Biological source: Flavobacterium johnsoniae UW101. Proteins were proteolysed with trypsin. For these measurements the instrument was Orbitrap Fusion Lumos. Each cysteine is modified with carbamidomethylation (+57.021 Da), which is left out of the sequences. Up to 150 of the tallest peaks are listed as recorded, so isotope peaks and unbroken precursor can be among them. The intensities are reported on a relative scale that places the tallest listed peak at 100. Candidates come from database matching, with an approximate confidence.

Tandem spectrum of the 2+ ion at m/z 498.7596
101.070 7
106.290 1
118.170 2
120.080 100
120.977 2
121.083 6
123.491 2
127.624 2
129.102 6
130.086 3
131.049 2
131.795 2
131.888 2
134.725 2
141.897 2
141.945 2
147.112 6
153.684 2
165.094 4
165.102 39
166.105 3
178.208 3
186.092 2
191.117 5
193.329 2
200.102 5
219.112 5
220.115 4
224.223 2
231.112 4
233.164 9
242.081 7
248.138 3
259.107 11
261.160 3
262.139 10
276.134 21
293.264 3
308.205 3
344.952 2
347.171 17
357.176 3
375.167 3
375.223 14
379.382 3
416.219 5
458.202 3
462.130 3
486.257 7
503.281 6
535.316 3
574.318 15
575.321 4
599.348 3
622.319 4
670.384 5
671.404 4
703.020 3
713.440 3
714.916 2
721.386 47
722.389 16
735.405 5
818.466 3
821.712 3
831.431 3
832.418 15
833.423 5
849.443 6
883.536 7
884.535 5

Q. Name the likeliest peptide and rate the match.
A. FQFAQLDK, 0.99

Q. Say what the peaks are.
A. 101.070 (Imm-Q), 120.080 (Imm-F), 121.083 (Imm-F isotope), 129.102 (y1-H2O+), 130.086 (y1-NH3+), 147.112 (y1+), 191.117 (int(FA-CO)), 200.102 (int(AQ)), 219.112 (int(FA)), 248.138 (a2+), 259.107 (b2-NH3+), 262.139 (y2+), 276.134 (b2+), 347.171 (int(QFA)), 357.176 (int(QLD)), 375.223 (y3+), 416.219 (y7-H2O++), 486.257 (y4-NH3+), 503.281 (y4+), 574.318 (y5+), 575.321 (y5+ isotope), 721.386 (y6+), 722.389 (y6+ isotope), 831.431 (y7-H2O+), 832.418 (y7-NH3+), 833.423 (y7-NH3+ isotope), 849.443 (y7+)

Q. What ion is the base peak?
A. Peak m/z 120.080 -> Imm-F: the immonium ion of phenylalanine.

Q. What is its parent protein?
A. Translocation and assembly module TamB C-terminal domain-containing protein (Fjoh_4592, A5FB26), residues 586 to 593.

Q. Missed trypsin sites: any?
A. The peptide contains none.